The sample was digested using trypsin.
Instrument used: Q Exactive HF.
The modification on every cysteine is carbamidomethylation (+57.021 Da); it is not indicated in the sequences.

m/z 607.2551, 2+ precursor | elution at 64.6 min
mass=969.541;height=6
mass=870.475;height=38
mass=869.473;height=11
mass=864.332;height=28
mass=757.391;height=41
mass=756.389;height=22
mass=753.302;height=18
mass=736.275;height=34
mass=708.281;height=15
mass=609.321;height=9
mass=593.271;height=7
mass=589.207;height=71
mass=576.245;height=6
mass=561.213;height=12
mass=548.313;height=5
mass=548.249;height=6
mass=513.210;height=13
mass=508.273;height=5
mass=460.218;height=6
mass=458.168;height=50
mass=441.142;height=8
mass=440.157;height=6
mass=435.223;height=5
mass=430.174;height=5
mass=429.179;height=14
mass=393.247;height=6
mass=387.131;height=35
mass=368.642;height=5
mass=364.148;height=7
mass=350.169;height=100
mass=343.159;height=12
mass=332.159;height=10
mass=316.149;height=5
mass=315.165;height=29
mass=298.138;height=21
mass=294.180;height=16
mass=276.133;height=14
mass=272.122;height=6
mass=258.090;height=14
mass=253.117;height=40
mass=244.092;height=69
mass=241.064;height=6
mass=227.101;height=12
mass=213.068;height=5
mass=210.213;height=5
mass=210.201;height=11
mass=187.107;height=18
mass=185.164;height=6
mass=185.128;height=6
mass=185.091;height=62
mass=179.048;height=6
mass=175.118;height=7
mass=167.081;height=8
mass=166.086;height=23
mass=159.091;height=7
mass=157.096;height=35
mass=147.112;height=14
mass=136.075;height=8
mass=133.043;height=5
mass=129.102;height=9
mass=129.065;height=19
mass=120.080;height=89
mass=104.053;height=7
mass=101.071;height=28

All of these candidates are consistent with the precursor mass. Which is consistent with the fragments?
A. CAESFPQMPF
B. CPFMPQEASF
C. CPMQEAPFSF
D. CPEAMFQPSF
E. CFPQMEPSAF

D, CPEAMFQPSF. Matching b and y ions: 1 for A, 3 for B, 3 for C, 9 for D and 1 for E.

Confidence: very strong
Assigned peaks: {"101.071": "imm. Q", "104.053": "imm. M", "120.080": "imm. F", "133.043": "a_1+", "157.096": "int PS-CO", "166.086": "y_1+", "167.081": "int PS-H2O", "185.091": "int PS", "227.101": "int PE", "253.117": "y_2+", "258.090": "b_2+", "276.133": "int FQ", "298.138": "int PEA", "332.159": "y_3-H2O+", "350.169": "y_3+", "387.131": "b_3+", "429.179": "int PEAM", "430.174": "a_4+", "440.157": "b_4-H2O+", "458.168": "b_4+", "460.218": "y_4-H2O+", "561.213": "a_5+", "576.245": "int PEAMF", "589.207": "b_5+", "708.281": "a_6+", "736.275": "b_6+", "864.332": "b_7+"}